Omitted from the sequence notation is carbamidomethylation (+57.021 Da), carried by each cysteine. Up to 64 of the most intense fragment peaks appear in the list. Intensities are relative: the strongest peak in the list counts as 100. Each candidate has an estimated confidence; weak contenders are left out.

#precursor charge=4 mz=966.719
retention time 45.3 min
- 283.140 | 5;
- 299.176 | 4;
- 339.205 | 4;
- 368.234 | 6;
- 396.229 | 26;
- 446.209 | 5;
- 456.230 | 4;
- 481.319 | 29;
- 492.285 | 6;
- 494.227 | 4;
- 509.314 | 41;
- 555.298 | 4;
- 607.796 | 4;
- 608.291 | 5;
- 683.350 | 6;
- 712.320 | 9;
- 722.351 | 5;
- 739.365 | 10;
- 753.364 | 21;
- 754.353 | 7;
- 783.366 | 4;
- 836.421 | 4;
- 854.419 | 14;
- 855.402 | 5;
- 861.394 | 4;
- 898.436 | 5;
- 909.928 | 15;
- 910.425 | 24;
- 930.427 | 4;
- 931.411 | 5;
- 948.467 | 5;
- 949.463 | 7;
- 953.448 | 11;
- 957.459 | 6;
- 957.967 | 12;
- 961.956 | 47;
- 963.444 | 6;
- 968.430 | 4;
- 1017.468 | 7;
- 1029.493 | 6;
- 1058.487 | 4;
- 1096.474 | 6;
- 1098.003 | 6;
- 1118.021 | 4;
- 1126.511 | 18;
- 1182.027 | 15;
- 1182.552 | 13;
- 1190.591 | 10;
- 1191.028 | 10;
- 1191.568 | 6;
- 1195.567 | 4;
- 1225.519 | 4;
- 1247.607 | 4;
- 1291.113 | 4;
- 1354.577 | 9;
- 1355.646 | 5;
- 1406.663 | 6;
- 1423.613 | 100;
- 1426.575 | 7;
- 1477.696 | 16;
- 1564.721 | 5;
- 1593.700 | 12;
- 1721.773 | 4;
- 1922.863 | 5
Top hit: (-17.03)-QVPVM(+15.99)QGTGMQGASIQGGSQPGGFSPGQNQVTPQDHEK (prob. 0.30) / (-17.03)-QVPVMQGTGM(+15.99)QGASIQGGSQPGGFSPGQNQVTPQDHEK (prob. 0.30)
Assignments, taking the likeliest candidate: {"753.364": "y6", "1195.567": "y10", "1477.696": "y13", "739.365": "y13^2+", "1564.721": "y14", "1922.863": "y18", "961.956": "y18^2+", "1098.003": "y21^2+", "1126.511": "y22^2+", "953.448": "y18-NH3^2+", "1017.468": "y19-NH3^2+", "1118.021": "y22-NH3^2+", "1182.027": "y23-NH3^2+", "1354.577": "b14-NH3", "283.140": "internal QPG"}

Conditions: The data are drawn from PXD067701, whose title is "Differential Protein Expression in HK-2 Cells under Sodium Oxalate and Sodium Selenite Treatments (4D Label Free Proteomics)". The sample was prepared from Homo sapiens. Conditions of this sample: strain: HK-2; material: cells. Proteins were digested with trypsin. The peptide ions were fragmented by HCD; the mass spectrometer was Q Exactive.